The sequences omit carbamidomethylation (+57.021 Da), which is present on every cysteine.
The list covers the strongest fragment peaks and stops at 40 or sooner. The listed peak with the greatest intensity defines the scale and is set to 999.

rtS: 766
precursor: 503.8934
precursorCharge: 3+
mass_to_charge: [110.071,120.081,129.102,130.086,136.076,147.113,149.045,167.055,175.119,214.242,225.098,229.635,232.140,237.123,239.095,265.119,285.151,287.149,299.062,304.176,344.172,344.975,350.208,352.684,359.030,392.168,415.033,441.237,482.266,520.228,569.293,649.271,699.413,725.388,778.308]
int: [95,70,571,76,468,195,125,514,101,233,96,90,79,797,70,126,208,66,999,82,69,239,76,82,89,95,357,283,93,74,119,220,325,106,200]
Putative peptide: FRHQYEEQCGR [99%]
PTMs: only the fixed ones
Molecular formula: C63H92N22O20S
Precursor mass error: +0.3 ppm
Explained intensity: 29%
Backbone bonds with an ion: 9 of 10
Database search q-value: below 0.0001
Protein match: Mitochondrial fission 1 protein (DPMN_132413, A0A9D4FW26)
Residues: 17-27
Measured neutral mass: 1508.658 Da
Order not fixed by the main ion series: F1-R2
Peak assignments:
  110.071 immonium H
  120.081 immonium F
  136.076 immonium Y
  175.119 y1
  232.140 y2
  285.151 b4++
  287.149 b2-NH3
  304.176 b2
  392.168 y3
  441.237 b3
  520.228 y4
  569.293 b4
  649.271 y5
  778.308 y6

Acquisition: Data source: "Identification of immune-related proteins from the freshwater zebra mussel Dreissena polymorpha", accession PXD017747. Organism of origin: Dreissena polymorpha. The peptides come from proteins digested with trypsin. MS used: Q Exactive HF.